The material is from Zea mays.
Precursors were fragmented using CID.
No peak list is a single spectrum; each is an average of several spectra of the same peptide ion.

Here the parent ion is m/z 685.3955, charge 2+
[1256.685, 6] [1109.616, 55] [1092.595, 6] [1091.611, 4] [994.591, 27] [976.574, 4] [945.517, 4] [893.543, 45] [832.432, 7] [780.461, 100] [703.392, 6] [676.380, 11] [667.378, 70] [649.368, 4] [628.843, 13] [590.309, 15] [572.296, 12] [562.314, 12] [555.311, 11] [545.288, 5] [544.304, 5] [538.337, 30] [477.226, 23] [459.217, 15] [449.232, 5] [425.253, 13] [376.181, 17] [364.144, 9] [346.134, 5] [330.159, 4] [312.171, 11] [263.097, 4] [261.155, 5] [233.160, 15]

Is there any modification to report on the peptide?
No, nothing to report.

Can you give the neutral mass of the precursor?
(m/z − 1.00728) × 2 = 1368.776 Da.

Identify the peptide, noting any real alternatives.
LFDTLLELIHR
Assignment confidence: 0.99

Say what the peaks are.
233.160: a2
261.155: b2
263.097: int FD
312.171: y2
330.159: int DTL
346.134: int FDT-18
364.144: int FDT
376.181: b3
425.253: y3
449.232: a4
459.217: b4-18
477.226: b4
538.337: y4
555.311: y9^2
562.314: a5
572.296: b5-18
590.309: b5
628.843: y10^2
649.368: y5-18
667.378: y5
676.380: precursor-18^2
703.392: b6
780.461: y6
832.432: b7
893.543: y7
945.517: b8
976.574: y8-18
994.591: y8
1091.611: y9-18
1092.595: y9-17
1109.616: y9
1256.685: y10

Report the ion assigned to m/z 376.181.
Peak m/z 376.181 -> b3: the first 3 residues (LFD), charge 1+.

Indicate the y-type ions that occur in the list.
y2, y3, y4, y5, y6, y7, y8, y9 and y10.

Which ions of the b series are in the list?
b2, b3, b4, b5, b6, b7 and b8.